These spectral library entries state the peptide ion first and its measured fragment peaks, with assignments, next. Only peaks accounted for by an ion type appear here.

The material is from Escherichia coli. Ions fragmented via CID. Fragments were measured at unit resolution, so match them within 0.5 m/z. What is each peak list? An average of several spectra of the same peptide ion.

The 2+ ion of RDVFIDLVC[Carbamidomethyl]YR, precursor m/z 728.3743
1) 255.10 : 3 <b2-NH3>
2) 272.10 : 6 <b2>
3) 481.20 : 5 <y3-NH3>
4) 498.20 : 3 <y3>
5) 501.20 : 3 <b4-NH3>
6) 518.20 : 3 <b4>
7) 597.30 : 3 <y4>
8) 631.30 : 8 <b5>
9) 632.40 : 3 <b5 isotope>
10) 710.30 : 100 <y5>
11) 711.30 : 48 <y5 isotope>
12) 718.30 : 8 <a6>
13) 719.70 : 58 <precursor-H2O++>
14) 746.30 : 53 <b6>
15) 747.30 : 28 <b6 isotope>
16) 807.30 : 2 <y6-H2O>
17) 825.30 : 6 <y6>
18) 826.30 : 3 <y6 isotope>
19) 859.40 : 5 <b7>
20) 860.40 : 3 <b7 isotope>
21) 938.40 : 2 <y7>
22) 958.40 : 10 <b8>
23) 959.40 : 6 <b8 isotope>
24) 1118.40 : 4 <b9>
25) 1119.60 : 3 <b9 isotope>
26) 1184.40 : 9 <y9>
27) 1185.40 : 8 <y9 isotope>
28) 1282.50 : 4 <y10-NH3>
Match confidence: 99%

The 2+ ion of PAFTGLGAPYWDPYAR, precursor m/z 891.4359
1) 417.10 : 3 <b4>
2) 506.30 : 56 <y4>
3) 507.30 : 5 <y4 isotope>
4) 569.00 : 6 <b6-H2O>
5) 587.10 : 14 <b6>
6) 621.20 : 10 <y5>
7) 715.20 : 24 <b8>
8) 807.40 : 12 <y14++ or y6>
9) 882.20 : 10 <precursor-H2O++>
10) 975.40 : 4 <b10>
11) 1067.30 : 100 <y8>
12) 1068.30 : 28 <y8 isotope>
13) 1138.20 : 19 <y9>
14) 1143.40 : 3 <b11-H2O>
15) 1161.20 : 7 <b11>
16) 1195.20 : 42 <y10>
17) 1196.30 : 8 <y10 isotope>
18) 1258.50 : 2 <b12-H2O>
19) 1259.40 : 2 <b12-H2O isotope>
20) 1276.30 : 31 <b12>
21) 1308.50 : 9 <y11>
22) 1365.30 : 11 <y12>
23) 1466.50 : 4 <y13>
24) 1607.50 : 2 <b15>
Match confidence: 99%

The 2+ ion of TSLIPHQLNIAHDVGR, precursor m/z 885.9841
1) 302.10 : 5 <b3>
2) 387.20 : 4 <a4>
3) 446.20 : 3 <y4>
4) 583.40 : 9 <y5>
5) 584.40 : 3 <y5 isotope>
6) 654.40 : 20 <y6>
7) 655.50 : 6 <y6 isotope>
8) 670.00 : 11 <y12-H2O++>
9) 679.00 : 100 <y12++>
10) 767.50 : 6 <y7>
11) 777.50 : 6 <b7>
12) 791.90 : 4 <y14++>
13) 864.40 : 13 <y8-NH3>
14) 994.60 : 13 <y9>
15) 1117.50 : 8 <b10>
16) 1118.70 : 4 <b10 isotope>
17) 1122.50 : 11 <y10>
18) 1123.60 : 10 <y10 isotope>
19) 1259.60 : 5 <y11>
20) 1356.70 : 55 <y12>
21) 1357.80 : 32 <y12 isotope>
22) 1440.80 : 7 <b13>
23) 1441.90 : 7 <b13 isotope>
Match confidence: 99%

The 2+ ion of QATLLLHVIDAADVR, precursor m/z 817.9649
1) 274.20 : 69 <y2>
2) 389.20 : 8 <y3>
3) 509.20 : 9 <b5-H2O>
4) 510.20 : 16 <b5-NH3>
5) 531.20 : 100 <y5>
6) 622.20 : 10 <b6-H2O>
7) 646.50 : 14 <y6>
8) 718.60 : 14 <y13++>
9) 759.50 : 44 <y7>
10) 777.60 : 17 <b7>
11) 858.30 : 33 <y8>
12) 972.40 : 20 <b9-NH3>
13) 995.40 : 61 <y9>
14) 996.40 : 29 <y9 isotope>
15) 1086.50 : 16 <b10-H2O>
16) 1108.80 : 20 <y10>
17) 1221.50 : 8 <y11>
18) 1344.70 : 60 <b13-NH3>
19) 1345.60 : 36 <b13-NH3 isotope>
20) 1361.70 : 27 <b13>
21) 1362.70 : 12 <b13 isotope>
Match confidence: 99%

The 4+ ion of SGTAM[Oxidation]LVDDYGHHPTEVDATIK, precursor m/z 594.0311
1) 432.20 : 7 <y4>
2) 487.40 : 31 <y9++>
3) 490.00 : 27 <y13+++>
4) 528.40 : 41 <y14+++>
5) 547.20 : 8 <y5>
6) 566.80 : 24 <y15+++>
7) 637.50 : 21 <y17+++>
8) 652.90 : 26 <y12++>
9) 686.40 : 28 <y18+++>
10) 692.00 : 25 <b13-H2O++>
11) 710.30 : 100 <y19+++>
12) 734.60 : 23 <y13++>
13) 744.10 : 77 <y20+++>
14) 775.40 : 7 <y7>
15) 792.00 : 20 <y14++>
16) 840.50 : 12 <y15-H2O++>
17) 849.60 : 68 <y15++>
18) 888.40 : 9 <b9-H2O>
19) 955.80 : 12 <y17++>
Match confidence: 99%